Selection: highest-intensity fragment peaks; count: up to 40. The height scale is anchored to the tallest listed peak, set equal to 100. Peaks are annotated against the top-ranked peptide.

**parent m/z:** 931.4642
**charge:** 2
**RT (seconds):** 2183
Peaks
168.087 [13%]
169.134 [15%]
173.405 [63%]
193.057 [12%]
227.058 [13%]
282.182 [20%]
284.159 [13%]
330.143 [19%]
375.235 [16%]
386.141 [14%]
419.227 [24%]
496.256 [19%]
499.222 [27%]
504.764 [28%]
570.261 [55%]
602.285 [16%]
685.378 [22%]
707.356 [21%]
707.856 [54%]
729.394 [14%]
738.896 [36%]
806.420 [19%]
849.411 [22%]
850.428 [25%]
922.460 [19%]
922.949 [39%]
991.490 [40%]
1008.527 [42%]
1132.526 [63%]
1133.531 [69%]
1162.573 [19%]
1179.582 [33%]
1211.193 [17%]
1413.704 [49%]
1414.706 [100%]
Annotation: y6 685.378; y9 +PPE 1008.527; y9 2+ 504.764; y11 +GN 1179.582; y14 2+ +LAI 738.896; b3 +C(+39.99)IE 386.141; b4 +L 499.222; b5 +A 570.261; y9-NH3 991.490; y9-NH3 2+ 496.256; y11-NH3 1162.573; precursor-H2O 2+ 922.460; precursor-NH3 2+ 922.949
Ranked matches:
- C(+39.99)IELAIGNPPEAGERPR, 0.40
Observed mass: 1860.914 Da

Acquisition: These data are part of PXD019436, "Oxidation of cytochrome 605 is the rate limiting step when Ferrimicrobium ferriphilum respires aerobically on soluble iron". Sampled organism(s): Ferrimicrobium acidiphilum DSM 19497. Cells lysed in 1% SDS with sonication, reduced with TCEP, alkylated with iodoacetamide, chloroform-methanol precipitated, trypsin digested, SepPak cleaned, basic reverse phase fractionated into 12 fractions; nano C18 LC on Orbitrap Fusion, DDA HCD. Sample conditions: strain: DSM 19497; material: cells. Digestion enzyme: trypsin. MS/MS on Orbitrap Fusion, fragmentation by HCD.